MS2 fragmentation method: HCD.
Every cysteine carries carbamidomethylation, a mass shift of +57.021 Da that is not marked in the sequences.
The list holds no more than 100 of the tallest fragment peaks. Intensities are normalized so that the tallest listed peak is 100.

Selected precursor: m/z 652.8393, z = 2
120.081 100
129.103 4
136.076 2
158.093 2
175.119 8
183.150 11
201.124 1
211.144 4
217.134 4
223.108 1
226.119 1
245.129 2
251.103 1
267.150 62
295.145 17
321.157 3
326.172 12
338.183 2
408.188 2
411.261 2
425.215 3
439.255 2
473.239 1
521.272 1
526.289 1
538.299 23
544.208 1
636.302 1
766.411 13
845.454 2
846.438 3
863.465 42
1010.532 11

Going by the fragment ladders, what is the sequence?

The precursor at m/z 652.8393 with charge 2+ has a neutral mass of 1303.664 Da.

Take water plus a proton (19.018) as the start and read the y series from the C-terminus:
y1 175.119: +156.101 = R
y2 338.183: +163.064 = Y
y3 425.215: +87.032 = S
y4 538.299: +113.084 = L/I
y6 766.411: +228.112 = a gap, perhaps D + L/I, or E + V, or M + P
y7 863.465: +97.054 = P
y8 1010.532: +147.067 = F
Final y -> MH+: 294.14 = tentatively F + F

That gives <gap 294.14>FP<gap 228.112>LSYR; these steps do not settle the rest. I and L are not distinguished.

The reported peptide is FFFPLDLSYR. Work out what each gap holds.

294.14: FF, 294.137 by calculation
228.112: LD, 228.111 by calculation
Total: 1303.660 Da calculated, 1303.664 Da from the precursor.

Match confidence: 99%
Marked peaks:
120.081: F immonium
136.076: Y immonium
158.093: y1-NH3
175.119: y1
183.150: int. PL-CO
201.124: int. LS
211.144: int. PL
217.134: int. FP-CO
223.108: int. SY-CO
245.129: int. FP
251.103: int. SY
267.150: a2
295.145: b2
321.157: y2-NH3
326.172: int. PLD
338.183: y2
408.188: y3-NH3
425.215: y3
439.255: int. PLDL
473.239: int. FPLD
521.272: y4-NH3
526.289: int. PLDLS
538.299: y4
636.302: y5-NH3
766.411: y6
845.454: y7-H2O
846.438: y7-NH3
863.465: y7
1010.532: y8